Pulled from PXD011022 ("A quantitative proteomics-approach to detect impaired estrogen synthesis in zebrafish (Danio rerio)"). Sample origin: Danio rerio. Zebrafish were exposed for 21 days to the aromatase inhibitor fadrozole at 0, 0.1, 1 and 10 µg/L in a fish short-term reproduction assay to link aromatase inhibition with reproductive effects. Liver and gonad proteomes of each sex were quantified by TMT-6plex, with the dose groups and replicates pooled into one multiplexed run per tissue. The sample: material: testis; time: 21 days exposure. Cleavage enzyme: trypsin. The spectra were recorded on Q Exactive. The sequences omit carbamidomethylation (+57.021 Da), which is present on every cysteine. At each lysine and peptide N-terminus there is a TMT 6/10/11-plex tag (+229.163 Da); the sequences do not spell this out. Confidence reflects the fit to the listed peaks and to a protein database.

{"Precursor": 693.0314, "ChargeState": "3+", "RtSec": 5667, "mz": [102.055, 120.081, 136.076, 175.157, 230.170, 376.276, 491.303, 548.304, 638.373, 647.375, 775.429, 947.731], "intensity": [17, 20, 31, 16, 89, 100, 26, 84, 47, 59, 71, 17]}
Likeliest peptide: NGFVQLCYLDFDK
Match confidence: 99%
PTMs: only the fixed ones; Formula: C90[13C]8H147N19[15N]2O26S; Monoisotopic mass: 2076.0756 Da; Mass error: -1.6 ppm; Matched intensity: 91%; Measured neutral mass: 2076.072 Da
Annotated peaks: 376.276 y1+ | 230.170 tag ion | 548.304 b3+ | 775.429 b5+ | 647.375 b4+ | 638.373 y3+ | 136.076 imm(Y) | 491.303 y2+ | 120.081 imm(F)